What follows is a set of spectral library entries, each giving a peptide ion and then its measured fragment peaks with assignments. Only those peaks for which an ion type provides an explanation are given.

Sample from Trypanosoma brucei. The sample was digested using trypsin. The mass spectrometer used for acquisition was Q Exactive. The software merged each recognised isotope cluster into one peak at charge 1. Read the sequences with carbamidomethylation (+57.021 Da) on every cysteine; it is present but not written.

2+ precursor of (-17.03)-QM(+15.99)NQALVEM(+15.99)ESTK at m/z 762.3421
572.211 (1000) [b5] 501.179 (803) [b4] 839.380 (465) [y7] 740.312 (402) [y6] 390.145 (335) [internal M(+15.99)NQ]
952.457 (325) [y8] 775.382 (279) [y7-CH4SO] 888.461 (267) [y8-CH4SO] 676.315 (266) [y6-CH4SO] 1023.490 (244) [y9]
259.074 (241) [b2] 129.102 (205) [y1-H2O] 959.501 (188) [y9-CH4SO] 484.150 (185) [b4-NH3] 147.113 (179) [y1]
547.270 (178) [y5-CH4SO] 243.108 (177) [internal NQ] 611.274 (156) [y5] 195.077 (130) [b2-CH4SO] 373.118 (120) [b3]
555.187 (108) [b5-NH3] 309.119 (101) [b3-CH4SO] 101.071 (63) [imm. Q] 335.193 (61) [y3] 130.086 (44) [y1-NH3]
ID confidence: 0.99

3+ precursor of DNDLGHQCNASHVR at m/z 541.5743
110.072 (1000) [imm. H] 1165.525 (890) [y10] 1393.637 (678) [y12] 175.119 (614) [y1] 195.089 (550) [internal GH]
843.386 (501) [y7] 971.444 (469) [y8] 498.276 (419) [y4] 1108.499 (401) [y9] 230.077 (384) [b2]
345.104 (373) [b3] 411.245 (289) [y3] 101.072 (162) [imm. Q] 574.757 (150) [y10-NH3²⁺] 167.093 (146) [internal GH-CO]
328.079 (129) [b3-NH3] 639.807 (122) [y11²⁺] 274.186 (121) [y2] 683.352 (114) [y6] 569.317 (113) [y5]
213.051 (112) [b2-NH3] 202.083 (104) [a2] 477.717 (87) [y8-NH3²⁺] 212.067 (56) [b2-H2O] 327.092 (56) [b3-H2O]
ID confidence: 0.99

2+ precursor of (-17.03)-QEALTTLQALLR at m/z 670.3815
915.568 (1000) [y8] 814.514 (958) [y7] 713.470 (339) [y6] 175.119 (311) [y1] 472.321 (219) [y4]
600.380 (217) [y5] 312.115 (150) [b3]
ID confidence: 0.99

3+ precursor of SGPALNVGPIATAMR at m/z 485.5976
549.282 (1000) [y5] 759.419 (611) [y7] 478.244 (426) [y4] 662.367 (347) [y6] 816.440 (305) [y8]
175.119 (258) [y1] 183.150 (258) [internal PI-CO] 540.279 (167) [b6] 377.196 (167) [y3] 523.255 (139) [b6-NH3]
155.082 (137) [internal GP] 396.223 (127) [internal PALN] 696.369 (121) [b8] 531.270 (106) [y5-H2O] 552.315 (95) [internal PALNVG]
313.151 (87) [b4] 282.182 (80) [internal PAL] 679.344 (80) [b8-NH3] 169.097 (79) [internal PA] 242.114 (74) [b3]
426.235 (73) [b5] 127.087 (71) [internal GP-CO] 226.119 (62) [internal GPA] 211.145 (62) [internal PI] 145.061 (59) [b2]
141.102 (56) [internal PA-CO] 408.224 (55) [b5-H2O] 158.093 (52) [y1-NH3] 117.066 (50) [a2] 289.134 (49) [y2-NH3]
228.134 (47) [internal LN] 295.141 (46) [b4-H2O] 798.423 (45) [y8-H2O] 522.269 (43) [b6-H2O] 398.240 (42) [a5]
214.120 (40) [a3] 741.406 (37) [y7-H2O] 644.353 (37) [y6-H2O] 285.154 (36) [a4]
ID confidence: 0.99

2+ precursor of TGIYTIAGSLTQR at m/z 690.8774
732.402 (1000) [y7] 136.076 (712) [imm. Y] 661.361 (614) [y6] 845.480 (502) [y8] 946.534 (458) [y9]
175.119 (354) [y1] 272.160 (238) [b3] 1109.602 (155) [y10] 101.072 (133) [imm. Q] 159.077 (79) [b2]
ID confidence: 0.99